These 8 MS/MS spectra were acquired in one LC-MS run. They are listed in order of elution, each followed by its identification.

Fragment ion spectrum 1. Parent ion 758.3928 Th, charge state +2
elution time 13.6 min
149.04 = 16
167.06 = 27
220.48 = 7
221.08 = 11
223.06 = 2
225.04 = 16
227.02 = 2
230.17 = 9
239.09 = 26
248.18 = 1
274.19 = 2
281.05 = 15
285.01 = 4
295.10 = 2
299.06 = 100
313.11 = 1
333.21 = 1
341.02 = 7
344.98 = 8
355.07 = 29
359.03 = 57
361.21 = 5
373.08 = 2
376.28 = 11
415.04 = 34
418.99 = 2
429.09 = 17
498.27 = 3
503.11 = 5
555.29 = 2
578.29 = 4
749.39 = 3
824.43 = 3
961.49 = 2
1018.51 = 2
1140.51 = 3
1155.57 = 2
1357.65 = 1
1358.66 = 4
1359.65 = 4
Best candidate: (+229.16)-MHGHGEFDK(+229.16) - fairly confident
Chemical formula: C61[13C]8H104N16[15N]2O18S | Calculated mass: 1514.7706 Da | Matched intensity: 11% | Measured neutral mass: 1514.771 Da
Fragment assignments:
149.04 = 16 [?]
167.06 = 27 [?]
220.48 = 7 [?]
221.08 = 11 [?]
223.06 = 2 [?]
225.04 = 16 [?]
227.02 = 2 [?]
230.17 = 9 [whole tag]
239.09 = 26 [?]
248.18 = 1 [?]
274.19 = 2 [?]
281.05 = 15 [?]
285.01 = 4 [?]
295.10 = 2 [?]
299.06 = 100 [?]
313.11 = 1 [?]
333.21 = 1 [a1]
341.02 = 7 [?]
344.98 = 8 [?]
355.07 = 29 [?]
359.03 = 57 [?]
361.21 = 5 [b1]
373.08 = 2 [?]
376.28 = 11 [y1]
415.04 = 34 [?]
418.99 = 2 [?]
429.09 = 17 [?]
498.27 = 3 [b2]
503.11 = 5 [?]
555.29 = 2 [b3]
578.29 = 4 [y8(2+)]
749.39 = 3 [p-H2O(2+)]
824.43 = 3 [y5]
961.49 = 2 [y6]
1018.51 = 2 [y7]
1140.51 = 3 [b8]
1155.57 = 2 [y8]
1357.65 = 1 [?]
1358.66 = 4 [?]
1359.65 = 4 [?]

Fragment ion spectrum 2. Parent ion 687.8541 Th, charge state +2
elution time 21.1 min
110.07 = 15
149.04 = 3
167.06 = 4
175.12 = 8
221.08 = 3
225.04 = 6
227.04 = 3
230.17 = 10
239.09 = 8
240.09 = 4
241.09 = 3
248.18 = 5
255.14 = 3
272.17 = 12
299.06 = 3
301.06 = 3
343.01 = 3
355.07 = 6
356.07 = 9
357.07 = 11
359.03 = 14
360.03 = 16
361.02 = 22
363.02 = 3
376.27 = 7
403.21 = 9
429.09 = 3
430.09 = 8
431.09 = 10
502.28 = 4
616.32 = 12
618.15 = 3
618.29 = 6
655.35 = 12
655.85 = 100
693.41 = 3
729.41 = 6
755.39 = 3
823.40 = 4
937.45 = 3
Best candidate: (+229.16)-GSEDM(+15.99)SFK(+229.16) - fairly confident
Chemical formula: C53[13C]8H97N11[15N]2O20S | Calculated mass: 1373.6903 Da | Matched intensity: 34% | Protein: ATP-dependent Clp protease ATP-binding subunit ClpA (clpA, A0A6P1ZJ79) | Measured neutral mass: 1373.694 Da
Fragment assignments:
110.07 = 15 [?]
149.04 = 3 [?]
167.06 = 4 [?]
175.12 = 8 [?]
221.08 = 3 [?]
225.04 = 6 [?]
227.04 = 3 [?]
230.17 = 10 [whole tag]
239.09 = 8 [?]
240.09 = 4 [?]
241.09 = 3 [?]
248.18 = 5 [?]
255.14 = 3 [?]
272.17 = 12 [?]
299.06 = 3 [?]
301.06 = 3 [?]
343.01 = 3 [?]
355.07 = 6 [?]
356.07 = 9 [?]
357.07 = 11 [?]
359.03 = 14 [?]
360.03 = 16 [?]
361.02 = 22 [?]
363.02 = 3 [?]
376.27 = 7 [y1]
403.21 = 9 [?]
429.09 = 3 [?]
430.09 = 8 [?]
431.09 = 10 [?]
502.28 = 4 [?]
616.32 = 12 [?]
618.15 = 3 [?]
618.29 = 6 [b4]
655.35 = 12 [?]
655.85 = 100 [p-CH4SO(2+)]
693.41 = 3 [y4-CH4SO]
729.41 = 6 [?]
755.39 = 3 [?]
823.40 = 4 [?]
937.45 = 3 [?]

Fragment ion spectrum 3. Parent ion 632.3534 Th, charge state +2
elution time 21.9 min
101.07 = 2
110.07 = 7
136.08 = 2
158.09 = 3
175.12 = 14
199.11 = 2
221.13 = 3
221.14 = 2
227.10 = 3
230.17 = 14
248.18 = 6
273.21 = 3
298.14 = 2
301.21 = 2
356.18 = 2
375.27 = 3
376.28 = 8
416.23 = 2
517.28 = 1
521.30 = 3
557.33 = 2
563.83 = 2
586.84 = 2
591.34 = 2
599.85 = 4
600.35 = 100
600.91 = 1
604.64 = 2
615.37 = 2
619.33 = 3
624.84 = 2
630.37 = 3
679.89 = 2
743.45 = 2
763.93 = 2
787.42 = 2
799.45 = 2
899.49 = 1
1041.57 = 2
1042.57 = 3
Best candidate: (+229.16)-ASEIIQAM(+15.99)R - fairly confident
Chemical formula: C50[13C]4H95N14[15N]O17S | Calculated mass: 1262.6856 Da | Matched intensity: 65% | Protein: histidine kinase (DQK91_04870, A0A6P1ZM15) | Measured neutral mass: 1262.692 Da
Fragment assignments:
101.07 = 2 [imm(Q)]
110.07 = 7 [?]
136.08 = 2 [?]
158.09 = 3 [y1-NH3]
175.12 = 14 [y1]
199.11 = 2 [?]
221.13 = 3 [?]
221.14 = 2 [?]
227.10 = 3 [?]
230.17 = 14 [whole tag]
248.18 = 6 [?]
273.21 = 3 [a1]
298.14 = 2 [?]
301.21 = 2 [b1]
356.18 = 2 [?]
375.27 = 3 [?]
376.28 = 8 [?]
416.23 = 2 [?]
517.28 = 1 [b3]
521.30 = 3 [?]
557.33 = 2 [?]
563.83 = 2 [?]
586.84 = 2 [?]
591.34 = 2 [?]
599.85 = 4 [?]
600.35 = 100 [p-CH4SO(2+)]
600.91 = 1 [?]
604.64 = 2 [?]
615.37 = 2 [?]
619.33 = 3 [?]
624.84 = 2 [?]
630.37 = 3 [b4]
679.89 = 2 [?]
743.45 = 2 [b5]
763.93 = 2 [?]
787.42 = 2 [?]
799.45 = 2 [?]
899.49 = 1 [y8-CH4SO]
1041.57 = 2 [?]
1042.57 = 3 [?]

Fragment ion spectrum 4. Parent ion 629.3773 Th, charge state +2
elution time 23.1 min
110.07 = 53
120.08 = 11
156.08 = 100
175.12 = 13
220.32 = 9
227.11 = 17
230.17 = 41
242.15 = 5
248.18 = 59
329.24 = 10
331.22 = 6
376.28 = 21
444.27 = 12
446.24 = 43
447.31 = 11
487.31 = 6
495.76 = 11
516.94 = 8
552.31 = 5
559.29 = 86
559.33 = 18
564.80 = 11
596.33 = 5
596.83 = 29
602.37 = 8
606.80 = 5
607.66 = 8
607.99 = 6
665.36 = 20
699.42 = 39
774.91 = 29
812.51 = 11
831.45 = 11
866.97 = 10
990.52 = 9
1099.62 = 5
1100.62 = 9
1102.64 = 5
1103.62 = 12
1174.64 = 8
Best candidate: (+229.16)-TDLPPEK(+229.16) - confident
Chemical formula: C51[13C]8H98N10[15N]2O17 | Calculated mass: 1256.7382 Da | Matched intensity: 25% | Protein: Osmotically inducible protein OsmC (DQK91_04520, A0A6P1ZK12) | Measured neutral mass: 1256.740 Da
Fragment assignments:
110.07 = 53 [?]
120.08 = 11 [?]
156.08 = 100 [?]
175.12 = 13 [?]
220.32 = 9 [?]
227.11 = 17 [?]
230.17 = 41 [whole tag]
242.15 = 5 [?]
248.18 = 59 [?]
329.24 = 10 [?]
331.22 = 6 [b1]
376.28 = 21 [y1]
444.27 = 12 [?]
446.24 = 43 [b2]
447.31 = 11 [?]
487.31 = 6 [y2-H2O]
495.76 = 11 [?]
516.94 = 8 [?]
552.31 = 5 [?]
559.29 = 86 [?]
559.33 = 18 [b3]
564.80 = 11 [?]
596.33 = 5 [?]
596.83 = 29 [?]
602.37 = 8 [y3]
606.80 = 5 [?]
607.66 = 8 [?]
607.99 = 6 [?]
665.36 = 20 [?]
699.42 = 39 [y4]
774.91 = 29 [?]
812.51 = 11 [y5]
831.45 = 11 [?]
866.97 = 10 [?]
990.52 = 9 [?]
1099.62 = 5 [?]
1100.62 = 9 [?]
1102.64 = 5 [?]
1103.62 = 12 [?]
1174.64 = 8 [?]

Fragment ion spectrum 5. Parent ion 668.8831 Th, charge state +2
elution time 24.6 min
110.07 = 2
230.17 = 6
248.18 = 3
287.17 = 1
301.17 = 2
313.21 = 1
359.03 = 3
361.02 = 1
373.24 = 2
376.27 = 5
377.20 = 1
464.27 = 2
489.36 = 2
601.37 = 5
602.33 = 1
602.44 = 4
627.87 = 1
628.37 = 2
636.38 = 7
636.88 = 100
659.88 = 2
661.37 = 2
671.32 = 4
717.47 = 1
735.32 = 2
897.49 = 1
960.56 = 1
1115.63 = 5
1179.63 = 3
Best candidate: (+229.16)-M(+15.99)NEDIIK(+229.16) - fairly confident
Chemical formula: C52[13C]8H103N11[15N]2O18S | Calculated mass: 1335.7474 Da | Matched intensity: 75% | Protein: CsbD family protein (DQK91_05600, A0A6P1ZHT1) | Measured neutral mass: 1335.752 Da
Fragment assignments:
110.07 = 2 [?]
230.17 = 6 [whole tag]
248.18 = 3 [?]
287.17 = 1 [?]
301.17 = 2 [?]
313.21 = 1 [?]
359.03 = 3 [?]
361.02 = 1 [?]
373.24 = 2 [?]
376.27 = 5 [y1]
377.20 = 1 [b1]
464.27 = 2 [?]
489.36 = 2 [y2]
601.37 = 5 [?]
602.33 = 1 [?]
602.44 = 4 [y3]
627.87 = 1 [?]
628.37 = 2 [?]
636.38 = 7 [?]
636.88 = 100 [p-CH4SO(2+)]
659.88 = 2 [p-H2O(2+)]
661.37 = 2 [?]
671.32 = 4 [b4-CH4SO]
717.47 = 1 [y4]
735.32 = 2 [b4]
897.49 = 1 [b6-CH4SO]
960.56 = 1 [y6]
1115.63 = 5 [?]
1179.63 = 3 [?]

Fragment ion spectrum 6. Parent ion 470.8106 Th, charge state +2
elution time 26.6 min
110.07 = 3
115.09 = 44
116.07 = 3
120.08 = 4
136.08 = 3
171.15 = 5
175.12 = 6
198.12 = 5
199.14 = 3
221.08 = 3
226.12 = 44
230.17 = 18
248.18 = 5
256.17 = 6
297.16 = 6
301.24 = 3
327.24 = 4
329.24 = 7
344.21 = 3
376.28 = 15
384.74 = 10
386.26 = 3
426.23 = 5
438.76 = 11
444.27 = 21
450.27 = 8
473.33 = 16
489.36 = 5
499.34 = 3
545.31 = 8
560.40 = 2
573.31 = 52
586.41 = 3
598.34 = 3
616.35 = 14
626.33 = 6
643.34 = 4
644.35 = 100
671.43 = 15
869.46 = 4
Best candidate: (+229.16)-VVAIGPR - fairly confident
Chemical formula: C40[13C]4H78N11[15N]O10 | Calculated mass: 939.6068 Da | Matched intensity: 8% | Measured neutral mass: 939.607 Da
Fragment assignments:
110.07 = 3 [?]
115.09 = 44 [?]
116.07 = 3 [?]
120.08 = 4 [?]
136.08 = 3 [?]
171.15 = 5 [?]
175.12 = 6 [y1]
198.12 = 5 [?]
199.14 = 3 [?]
221.08 = 3 [?]
226.12 = 44 [?]
230.17 = 18 [whole tag]
248.18 = 5 [?]
256.17 = 6 [?]
297.16 = 6 [?]
301.24 = 3 [a1]
327.24 = 4 [?]
329.24 = 7 [b1]
344.21 = 3 [?]
376.28 = 15 [?]
384.74 = 10 [?]
386.26 = 3 [?]
426.23 = 5 [?]
438.76 = 11 [?]
444.27 = 21 [?]
450.27 = 8 [?]
473.33 = 16 [?]
489.36 = 5 [?]
499.34 = 3 [b3]
545.31 = 8 [?]
560.40 = 2 [?]
573.31 = 52 [?]
586.41 = 3 [?]
598.34 = 3 [?]
616.35 = 14 [?]
626.33 = 6 [?]
643.34 = 4 [?]
644.35 = 100 [?]
671.43 = 15 [?]
869.46 = 4 [?]

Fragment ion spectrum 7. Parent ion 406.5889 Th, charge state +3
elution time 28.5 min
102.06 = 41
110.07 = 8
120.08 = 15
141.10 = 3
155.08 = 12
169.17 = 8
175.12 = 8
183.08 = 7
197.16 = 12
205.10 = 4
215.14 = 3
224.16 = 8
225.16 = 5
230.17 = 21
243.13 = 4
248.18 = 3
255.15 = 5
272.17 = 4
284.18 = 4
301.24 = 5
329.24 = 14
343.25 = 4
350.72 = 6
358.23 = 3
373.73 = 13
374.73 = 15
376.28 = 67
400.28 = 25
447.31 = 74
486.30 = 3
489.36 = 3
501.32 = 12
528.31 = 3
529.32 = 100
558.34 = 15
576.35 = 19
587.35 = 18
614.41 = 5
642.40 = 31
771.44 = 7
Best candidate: (+229.16)-VAELEAK(+229.16) - confident
Chemical formula: C49[13C]8H98N10[15N]2O16 | Calculated mass: 1216.7433 Da | Matched intensity: 73% | Measured neutral mass: 1216.745 Da
Fragment assignments:
102.06 = 41 [imm(E)]
110.07 = 8 [?]
120.08 = 15 [?]
141.10 = 3 [?]
155.08 = 12 [?]
169.17 = 8 [?]
175.12 = 8 [?]
183.08 = 7 [?]
197.16 = 12 [?]
205.10 = 4 [?]
215.14 = 3 [int(EL-CO)]
224.16 = 8 [y2(2+)]
225.16 = 5 [?]
230.17 = 21 [whole tag]
243.13 = 4 [int(EL)]
248.18 = 3 [?]
255.15 = 5 [?]
272.17 = 4 [?]
284.18 = 4 [?]
301.24 = 5 [a1]
329.24 = 14 [b1]
343.25 = 4 [?]
350.72 = 6 [?]
358.23 = 3 [?]
373.73 = 13 [?]
374.73 = 15 [?]
376.28 = 67 [y1]
400.28 = 25 [b2]
447.31 = 74 [y2]
486.30 = 3 [?]
489.36 = 3 [?]
501.32 = 12 [a3]
528.31 = 3 [?]
529.32 = 100 [b3]
558.34 = 15 [y3-H2O]
576.35 = 19 [y3]
587.35 = 18 [?]
614.41 = 5 [a4]
642.40 = 31 [b4]
771.44 = 7 [b5]

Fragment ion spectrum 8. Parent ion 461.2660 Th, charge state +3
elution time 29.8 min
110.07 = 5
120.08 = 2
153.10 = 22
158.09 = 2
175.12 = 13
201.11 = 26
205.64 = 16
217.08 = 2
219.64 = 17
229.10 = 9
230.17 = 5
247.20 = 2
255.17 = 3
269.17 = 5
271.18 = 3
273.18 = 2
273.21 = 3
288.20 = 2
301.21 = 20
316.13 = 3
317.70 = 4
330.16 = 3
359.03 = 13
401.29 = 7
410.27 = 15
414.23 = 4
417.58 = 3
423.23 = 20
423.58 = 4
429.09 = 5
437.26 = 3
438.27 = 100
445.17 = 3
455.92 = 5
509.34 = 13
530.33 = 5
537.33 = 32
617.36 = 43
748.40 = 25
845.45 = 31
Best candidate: (+229.16)-AHVPMSEILR - confident
Chemical formula: C58[13C]4H105N16[15N]O16S | Calculated mass: 1380.7750 Da | Matched intensity: 84% | Protein: Elongation factor G (fusA, A0A6P1ZPD8) | Measured neutral mass: 1380.776 Da
Fragment assignments:
110.07 = 5 [imm(H)]
120.08 = 2 [?]
153.10 = 22 [?]
158.09 = 2 [y1-NH3]
175.12 = 13 [y1]
201.11 = 26 [int(PM-CO)]
205.64 = 16 [?]
217.08 = 2 [int(SE)]
219.64 = 17 [b2(2+)]
229.10 = 9 [int(PM)]
230.17 = 5 [whole tag]
247.20 = 2 [?]
255.17 = 3 [?]
269.17 = 5 [b3(2+)]
271.18 = 3 [y2-NH3]
273.18 = 2 [?]
273.21 = 3 [a1]
288.20 = 2 [y2]
301.21 = 20 [b1]
316.13 = 3 [int(PMS)]
317.70 = 4 [b4(2+)]
330.16 = 3 [int(SEI)]
359.03 = 13 [?]
401.29 = 7 [y3]
410.27 = 15 [a2]
414.23 = 4 [y7-H2O(2+)]
417.58 = 3 [?]
423.23 = 20 [y7(2+)]
423.58 = 4 [?]
429.09 = 5 [?]
437.26 = 3 [?]
438.27 = 100 [b2]
445.17 = 3 [int(PMSE)]
455.92 = 5 [?]
509.34 = 13 [a3]
530.33 = 5 [y4]
537.33 = 32 [b3]
617.36 = 43 [y5]
748.40 = 25 [y6]
845.45 = 31 [y7]

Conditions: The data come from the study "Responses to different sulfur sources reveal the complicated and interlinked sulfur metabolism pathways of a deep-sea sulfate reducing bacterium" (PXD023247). Species: Oceanidesulfovibrio marinus. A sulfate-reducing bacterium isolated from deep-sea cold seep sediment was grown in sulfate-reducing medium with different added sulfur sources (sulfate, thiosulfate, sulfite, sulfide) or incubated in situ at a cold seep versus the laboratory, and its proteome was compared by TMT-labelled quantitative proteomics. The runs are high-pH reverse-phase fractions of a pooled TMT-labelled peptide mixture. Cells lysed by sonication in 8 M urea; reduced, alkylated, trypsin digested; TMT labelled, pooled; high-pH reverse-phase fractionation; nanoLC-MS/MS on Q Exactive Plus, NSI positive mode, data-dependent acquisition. Sample conditions: run type: fraction series; strain: CS1; material: cells. Peptides were generated by digestion with trypsin. Instrument used: Q Exactive Plus. Fragmentation used: HCD.